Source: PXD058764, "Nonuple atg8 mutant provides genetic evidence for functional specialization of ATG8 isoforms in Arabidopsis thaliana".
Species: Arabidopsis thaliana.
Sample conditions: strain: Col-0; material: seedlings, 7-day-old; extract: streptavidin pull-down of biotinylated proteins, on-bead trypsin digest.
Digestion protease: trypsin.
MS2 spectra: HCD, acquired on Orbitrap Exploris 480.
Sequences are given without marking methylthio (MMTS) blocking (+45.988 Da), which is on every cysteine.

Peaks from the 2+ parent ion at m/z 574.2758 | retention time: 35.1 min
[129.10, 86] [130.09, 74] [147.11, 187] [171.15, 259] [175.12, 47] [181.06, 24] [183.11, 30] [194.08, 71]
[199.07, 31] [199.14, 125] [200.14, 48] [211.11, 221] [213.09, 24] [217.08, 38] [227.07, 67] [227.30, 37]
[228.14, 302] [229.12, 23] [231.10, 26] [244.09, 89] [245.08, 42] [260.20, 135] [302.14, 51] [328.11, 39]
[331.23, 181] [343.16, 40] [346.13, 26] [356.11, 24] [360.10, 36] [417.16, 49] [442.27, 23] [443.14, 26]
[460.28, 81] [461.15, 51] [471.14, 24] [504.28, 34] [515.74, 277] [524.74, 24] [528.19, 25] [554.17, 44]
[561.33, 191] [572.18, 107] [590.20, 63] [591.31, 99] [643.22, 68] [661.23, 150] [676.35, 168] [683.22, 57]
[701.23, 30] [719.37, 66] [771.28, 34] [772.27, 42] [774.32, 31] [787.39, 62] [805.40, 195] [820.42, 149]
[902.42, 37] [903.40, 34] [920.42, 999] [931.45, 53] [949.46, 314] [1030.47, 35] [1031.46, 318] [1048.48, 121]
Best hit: VQDEDTEALK
ID confidence: 99%
Close rivals: none close
PTMs: none; Theoretical neutral mass: 1146.5404 Da; Precursor error: -3.0 ppm; Cleavages seen: 9 of 9; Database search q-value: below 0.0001
Peaks accounted for:
129.10: y1-H2O+
130.09: y1-NH3+
147.11: y1+
199.07: int. DT-H2O
200.14: a2+
211.11: b2-NH3+
213.09: int. TE-H2O
217.08: int. DT
227.07: int. DE-H2O
228.14: b2+
231.10: int. TE
244.09: int. QD
245.08: int. DE
260.20: y2+
302.14: int. TEA
328.11: int. EDT-H2O
331.23: y3+
343.16: b3+
346.13: int. EDT
360.10: int. DED
417.16: int. DTEA
442.27: y4-H2O+
460.28: y4+
461.15: int. DEDT
515.74: y9-H2O++
524.74: y9++
561.33: y5+
676.35: y6+
787.39: y7-H2O+
805.40: y7+
902.42: y8-H2O+
903.40: y8-NH3+
920.42: y8+
1030.47: y9-H2O+
1031.46: y9-NH3+
1048.48: y9+